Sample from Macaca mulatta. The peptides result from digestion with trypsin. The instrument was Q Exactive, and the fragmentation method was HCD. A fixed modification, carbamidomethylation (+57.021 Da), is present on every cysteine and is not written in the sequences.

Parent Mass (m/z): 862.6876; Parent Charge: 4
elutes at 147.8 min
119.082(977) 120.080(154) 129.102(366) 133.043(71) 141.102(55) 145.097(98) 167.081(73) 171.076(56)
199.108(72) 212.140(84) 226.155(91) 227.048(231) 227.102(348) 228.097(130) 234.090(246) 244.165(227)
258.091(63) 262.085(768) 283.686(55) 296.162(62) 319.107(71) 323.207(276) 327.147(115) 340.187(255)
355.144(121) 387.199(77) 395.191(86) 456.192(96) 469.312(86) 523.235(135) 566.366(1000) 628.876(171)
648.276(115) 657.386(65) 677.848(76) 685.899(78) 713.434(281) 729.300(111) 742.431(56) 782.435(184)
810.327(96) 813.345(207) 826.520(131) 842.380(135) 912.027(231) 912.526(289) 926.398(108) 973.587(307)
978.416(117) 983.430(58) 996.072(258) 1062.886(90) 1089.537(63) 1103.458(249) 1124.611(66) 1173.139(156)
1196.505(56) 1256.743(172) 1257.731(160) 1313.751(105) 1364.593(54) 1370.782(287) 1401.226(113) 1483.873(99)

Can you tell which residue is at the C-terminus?
It is lysine (K).

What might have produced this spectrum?
  TCGGGSKPPTCPPCPAPELLGGPSVFLFPPKPK	0.99

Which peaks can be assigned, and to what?
Imm-F at 120.080, y1-H2O at 129.102, Imm-C(cam) at 133.043, int PT at 199.108, y2-H2O at 226.155, int PE at 227.102, a2 at 234.090, y2 at 244.165, int CP at 258.091, b2 at 262.085, y5²⁺ at 283.686, int PPT at 296.162, b3 at 319.107, int KPP at 323.207, int PEL at 340.187, int CPP at 355.144, int PAPE at 395.191, int PPTC at 456.192, y4 at 469.312, int PPCPA at 523.235, y5 at 566.366, y11²⁺ at 628.876, b7 at 648.276, y12²⁺ at 657.386, y13²⁺ at 685.899, y6 at 713.434, b14²⁺ at 729.300, y14²⁺ at 742.431, y22³⁺ at 782.435, b16²⁺ at 813.345, y7 at 826.520, b9 at 842.380, y17²⁺ at 912.027, y17²⁺ iso1 at 912.526, b18²⁺ at 926.398, y8 at 973.587, y19²⁺ at 996.072, y31³⁺ at 1062.886, b11 at 1103.458, y21²⁺ at 1124.611, y22²⁺ at 1173.139, y11 at 1256.743, y12 at 1313.751, y13 at 1370.782, y14 at 1483.873

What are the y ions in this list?
y2, y4, y5, y6, y7, y8, y11, y12, y13, y14, y17, y19, y21, y22 and y31.

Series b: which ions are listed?
b2, b3, b7, b9, b11, b14, b16 and b18.